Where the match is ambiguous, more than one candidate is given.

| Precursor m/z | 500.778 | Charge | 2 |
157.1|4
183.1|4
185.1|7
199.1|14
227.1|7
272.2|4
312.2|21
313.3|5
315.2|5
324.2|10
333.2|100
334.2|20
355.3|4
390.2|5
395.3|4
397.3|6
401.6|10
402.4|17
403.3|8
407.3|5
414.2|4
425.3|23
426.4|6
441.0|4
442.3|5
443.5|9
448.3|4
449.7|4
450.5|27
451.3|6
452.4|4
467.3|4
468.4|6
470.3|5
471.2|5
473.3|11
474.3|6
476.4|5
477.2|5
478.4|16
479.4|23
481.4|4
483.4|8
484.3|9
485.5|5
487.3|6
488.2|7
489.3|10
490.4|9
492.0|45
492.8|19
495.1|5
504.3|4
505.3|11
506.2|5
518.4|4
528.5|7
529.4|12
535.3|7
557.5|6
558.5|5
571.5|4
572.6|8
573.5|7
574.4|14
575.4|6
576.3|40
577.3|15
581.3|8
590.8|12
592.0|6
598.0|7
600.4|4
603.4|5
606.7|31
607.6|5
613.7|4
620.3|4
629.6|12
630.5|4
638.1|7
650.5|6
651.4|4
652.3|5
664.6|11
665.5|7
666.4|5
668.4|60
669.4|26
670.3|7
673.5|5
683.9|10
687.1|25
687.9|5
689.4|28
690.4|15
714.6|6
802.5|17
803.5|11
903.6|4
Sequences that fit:
1. TPILAGN[+0.9840]WK - very high, 99%
PTMs: deamidation on N7; Molecular formula: C47H73N11O13; Share of listed intensity explained: 45%; Cleavages seen: 7 of 8; Taxon: Cutibacterium granulosum; Neutral mass: 999.541 Da; Order not shown by the fragments: W8-K9
Ions assigned: 333.2 [y2], 668.4 [b7], 492.0 [prec-H2O^2], 576.3 [y5], 689.4 [y6], 450.5 [y8^2], 669.4 [b7 13C], 425.3 [b4], 312.2 [b3], 802.5 [y7], 478.4 [b5-H2O], 577.3 [y5 13C], 690.4 [y6 13C], 199.1 [b2], 505.3 [y4], 803.5 [y7 13C], 488.2 [y4-NH3], 426.4 [b4 13C], 315.2 [y2-H2O], 407.3 [b4-H2O], 448.3 [y3]

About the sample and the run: The sample derives from Cutibacterium granulosum DSM 20700. For digestion, trypsin was used. Acquired on Orbitrap Fusion Lumos with CID. Expect fragment mass errors of up to 0.5 m/z.